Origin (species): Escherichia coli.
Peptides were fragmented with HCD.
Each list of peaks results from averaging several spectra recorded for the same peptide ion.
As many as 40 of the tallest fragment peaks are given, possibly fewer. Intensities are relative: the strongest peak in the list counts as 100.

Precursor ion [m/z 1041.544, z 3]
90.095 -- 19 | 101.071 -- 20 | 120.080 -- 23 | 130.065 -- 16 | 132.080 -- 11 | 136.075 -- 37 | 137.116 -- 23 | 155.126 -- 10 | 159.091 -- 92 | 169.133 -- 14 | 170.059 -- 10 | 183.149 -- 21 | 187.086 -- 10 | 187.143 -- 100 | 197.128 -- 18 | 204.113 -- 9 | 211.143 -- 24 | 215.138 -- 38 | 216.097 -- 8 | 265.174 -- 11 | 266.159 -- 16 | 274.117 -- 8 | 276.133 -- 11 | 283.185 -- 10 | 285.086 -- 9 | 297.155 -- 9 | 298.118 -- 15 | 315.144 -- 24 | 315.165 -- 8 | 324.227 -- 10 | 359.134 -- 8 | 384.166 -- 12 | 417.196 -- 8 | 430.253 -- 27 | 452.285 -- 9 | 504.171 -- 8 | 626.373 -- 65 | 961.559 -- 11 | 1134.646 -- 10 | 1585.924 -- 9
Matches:
* TLSDWDGVWQSVYPLLQSGK[Label:13C(6)15N(2)]LDPVFQK[Label:13C(6)15N(2)]: strong, 90%
Formula: C133[13C]12H216N30[15N]4O42
Order not shown by the fragments: T1-L2, S3-D4, W5-Y13, P14-Q17, S18-D22, P23-V24
Explained peaks: [(101.071, "Imm-Q"), (120.080, "Imm-F"), (136.075, "Imm-Y"), (137.116, "y1-H2O"), (155.126, "y1"), (159.091, "Imm-W"), (183.149, "internal PL-CO"), (187.143, "a2"), (197.128, "b2-H2O"), (211.143, "internal PL"), (215.138, "b2"), (216.097, "internal QS"), (265.174, "y2-H2O"), (266.159, "y2-NH3"), (276.133, "internal FQ"), (283.185, "y2"), (297.155, "internal QSV-H2O"), (315.144, "internal WQ"), (315.165, "internal QSV"), (324.227, "internal PLL"), (359.134, "internal WDG"), (417.196, "b4"), (430.253, "y3"), (452.285, "internal PLLQ"), (504.171, "internal SDWD"), (626.373, "y5"), (1134.646, "y10"), (1585.924, "y14")]